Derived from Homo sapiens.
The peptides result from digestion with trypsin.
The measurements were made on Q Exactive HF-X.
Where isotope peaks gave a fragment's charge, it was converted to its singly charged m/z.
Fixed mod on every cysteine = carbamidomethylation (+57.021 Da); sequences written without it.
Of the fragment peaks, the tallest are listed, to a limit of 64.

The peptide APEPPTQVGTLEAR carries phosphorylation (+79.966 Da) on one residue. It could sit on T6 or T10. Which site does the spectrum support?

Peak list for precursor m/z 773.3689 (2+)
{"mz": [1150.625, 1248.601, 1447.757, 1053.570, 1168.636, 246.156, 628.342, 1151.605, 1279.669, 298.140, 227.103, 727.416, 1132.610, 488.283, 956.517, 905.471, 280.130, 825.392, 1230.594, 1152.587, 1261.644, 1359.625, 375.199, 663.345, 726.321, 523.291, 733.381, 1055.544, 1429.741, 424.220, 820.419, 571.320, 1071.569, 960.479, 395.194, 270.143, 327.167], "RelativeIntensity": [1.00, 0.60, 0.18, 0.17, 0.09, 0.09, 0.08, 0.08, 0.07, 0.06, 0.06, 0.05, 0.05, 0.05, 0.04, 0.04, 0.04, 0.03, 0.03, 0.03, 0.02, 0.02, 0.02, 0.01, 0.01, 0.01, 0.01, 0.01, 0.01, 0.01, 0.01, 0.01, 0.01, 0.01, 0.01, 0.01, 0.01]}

For y6 at 726.321, b8 at 820.419 and y7 at 825.392, T10 gives a match and placement on T6 gives none. The modification is located at T10, i.e. APEPPTQVGT(+79.97)LEAR.

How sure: almost certain
Interpreted peaks:
| m/z | ion |
|---|---|
| 1150.625 | y11-H3PO4 |
| 1248.601 | y11 |
| 1053.570 | y10-H3PO4 |
| 246.156 | y2 |
| 628.342 | y6-H3PO4 |
| 1279.669 | y12-H3PO4 |
| 298.140 | b3 |
| 227.103 | PE internal |
| 727.416 | y7-H3PO4 |
| 488.283 | y4 |
| 956.517 | y9-H3PO4 |
| 280.130 | b3-H2O |
| 825.392 | y7 |
| 1230.594 | y11-H2O |
| 1359.625 | y12-H2O |
| 375.199 | y3 |
| 726.321 | y6 |
| 523.291 | PPTQV internal |
| 424.220 | PPTQ internal |
| 820.419 | b8 |
| 571.320 | y5-H3PO4 |
| 960.479 | b10-H3PO4 |
| 395.194 | b4 |
| 270.143 | a3 |
| 327.167 | PTQ internal |